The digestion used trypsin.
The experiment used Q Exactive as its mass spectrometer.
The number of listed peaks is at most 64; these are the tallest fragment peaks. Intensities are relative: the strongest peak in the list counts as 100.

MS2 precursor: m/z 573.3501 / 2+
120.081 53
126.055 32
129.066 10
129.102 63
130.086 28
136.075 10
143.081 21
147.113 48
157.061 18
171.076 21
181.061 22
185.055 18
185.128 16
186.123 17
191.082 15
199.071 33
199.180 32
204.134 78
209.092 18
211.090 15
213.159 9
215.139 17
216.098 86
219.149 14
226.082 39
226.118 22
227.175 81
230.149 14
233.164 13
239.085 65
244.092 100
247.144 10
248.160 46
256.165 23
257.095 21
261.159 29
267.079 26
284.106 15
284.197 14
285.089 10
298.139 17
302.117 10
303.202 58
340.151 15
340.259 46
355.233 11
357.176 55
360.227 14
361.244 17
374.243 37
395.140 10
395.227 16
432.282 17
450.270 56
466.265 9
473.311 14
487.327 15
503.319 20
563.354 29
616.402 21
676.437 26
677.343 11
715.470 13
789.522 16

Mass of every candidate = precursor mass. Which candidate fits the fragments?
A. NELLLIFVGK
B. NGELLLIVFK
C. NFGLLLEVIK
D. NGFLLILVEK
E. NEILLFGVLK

Result: A, NELLLIFVGK. How many b and y ions does each candidate match? 9 for A, 1 for B, 1 for C, 1 for D and 6 for E.

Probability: 0.99
Interpreted peaks: 120.081 = Imm-F, 129.102 = y1-H2O, 130.086 = y1-NH3, 147.113 = y1, 186.123 = y2-H2O, 204.134 = y2, 216.098 = a2, 226.082 = b2-H2O, 244.092 = b2, 303.202 = y3, 340.151 = b3-NH3, 340.259 = LLL internal, 357.176 = b3, 360.227 = IFV internal, 374.243 = LIF internal, 450.270 = y4, 473.311 = LIFV internal, 487.327 = LLIF internal, 563.354 = y5, 676.437 = y6, 789.522 = y7